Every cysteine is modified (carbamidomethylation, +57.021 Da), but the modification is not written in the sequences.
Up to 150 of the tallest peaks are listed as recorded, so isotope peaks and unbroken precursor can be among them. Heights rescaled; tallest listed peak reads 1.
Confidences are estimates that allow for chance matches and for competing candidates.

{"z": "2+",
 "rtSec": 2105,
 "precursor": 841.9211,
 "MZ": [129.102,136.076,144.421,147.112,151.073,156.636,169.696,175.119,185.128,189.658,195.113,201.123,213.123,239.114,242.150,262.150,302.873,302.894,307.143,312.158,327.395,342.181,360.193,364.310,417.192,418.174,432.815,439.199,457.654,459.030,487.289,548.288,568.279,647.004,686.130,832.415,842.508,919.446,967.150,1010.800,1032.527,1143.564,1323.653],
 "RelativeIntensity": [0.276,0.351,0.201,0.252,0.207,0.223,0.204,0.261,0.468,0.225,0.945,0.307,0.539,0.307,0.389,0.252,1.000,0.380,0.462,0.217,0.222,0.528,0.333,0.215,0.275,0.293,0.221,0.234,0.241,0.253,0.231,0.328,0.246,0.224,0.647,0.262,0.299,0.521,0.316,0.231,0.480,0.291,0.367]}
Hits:
1) (+26)-VSFYQLSHFLQCK | 85%
2) anything else | 15%
Mods: an acetaldehyde adduct on the N-terminus; Calculated mass: 1681.8286 Da; Error: -0.6 ppm; Bond coverage: 8 of 12; Organism: Mus musculus; Precursor neutral mass: 1681.828 Da
Labelled peaks: 195.11 b2-H2O, 213.12 b2, 342.18 b3-H2O, 919.45 y7, 1032.53 y8, 185.13 a2, 307.14 y2, 242.15 int. QL, 1323.65 y10, 136.08 Imm-Y, 360.19 b3, 548.29 y4, 201.12 int. LS, 418.17 y3-NH3, 1143.56 y9-NH3, 129.10 y1-H2O, 417.19 y3-H2O, 832.42 y6, 147.11 y1, 568.28 b9++, 439.20 int. FYQ

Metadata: The sample was taken from Mus musculus. Co-immunoprecipitation proteomics from mouse hearts to examine interaction partners of BCKDH complex component DBT and of MCCA in wild type versus mitolnc-deficient mice. Specific antibody pull-downs are compared with IgG control pull-downs, with three biological replicates per group, each analysed as several runs. Conditions of this sample: treatment: IgG control pull-down. Cleaved with trypsin. Data were collected with HCD fragmentation on Q Exactive.